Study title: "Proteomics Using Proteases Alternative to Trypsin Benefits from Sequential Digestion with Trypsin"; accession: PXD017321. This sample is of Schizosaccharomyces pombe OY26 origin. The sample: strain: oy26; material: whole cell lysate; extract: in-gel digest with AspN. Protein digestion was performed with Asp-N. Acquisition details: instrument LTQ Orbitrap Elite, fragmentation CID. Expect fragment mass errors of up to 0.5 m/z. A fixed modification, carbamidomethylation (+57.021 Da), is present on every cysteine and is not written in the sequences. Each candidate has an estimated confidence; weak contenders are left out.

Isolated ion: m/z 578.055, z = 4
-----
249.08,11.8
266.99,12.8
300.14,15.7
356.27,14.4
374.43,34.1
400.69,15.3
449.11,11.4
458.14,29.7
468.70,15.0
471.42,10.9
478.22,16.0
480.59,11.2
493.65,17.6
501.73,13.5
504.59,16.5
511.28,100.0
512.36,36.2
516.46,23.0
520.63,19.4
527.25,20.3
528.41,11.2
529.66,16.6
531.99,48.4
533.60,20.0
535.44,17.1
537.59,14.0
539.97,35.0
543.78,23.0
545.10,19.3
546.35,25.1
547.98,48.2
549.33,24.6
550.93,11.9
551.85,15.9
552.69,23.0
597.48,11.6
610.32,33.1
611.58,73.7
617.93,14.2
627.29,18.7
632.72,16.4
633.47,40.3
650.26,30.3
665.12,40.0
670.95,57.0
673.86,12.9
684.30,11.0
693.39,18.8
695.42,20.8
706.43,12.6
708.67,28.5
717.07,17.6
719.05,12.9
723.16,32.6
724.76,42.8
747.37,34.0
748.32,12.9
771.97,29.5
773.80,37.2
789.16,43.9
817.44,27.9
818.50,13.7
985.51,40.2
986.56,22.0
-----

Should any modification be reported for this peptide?
No modification to report.

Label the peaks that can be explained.
b3 at 300.14, y5 at 531.99, y11²⁺ at 543.78, y19³⁺ at 670.95, y7 at 706.43, y14²⁺ at 723.16

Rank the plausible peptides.
DALIVKKPETQAHATSSPAHAH
Confidence: confident

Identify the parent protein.
Cytochrome b-c1 complex subunit 7 (qcr7, O74533), residues 116 to 137.

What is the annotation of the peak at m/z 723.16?
m/z 723.16 corresponds to y14²⁺, i.e. the last 14 residues (ETQAHATSSPAHAH), charge 2+.

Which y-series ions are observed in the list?
y5, y7, y11, y14 and y19.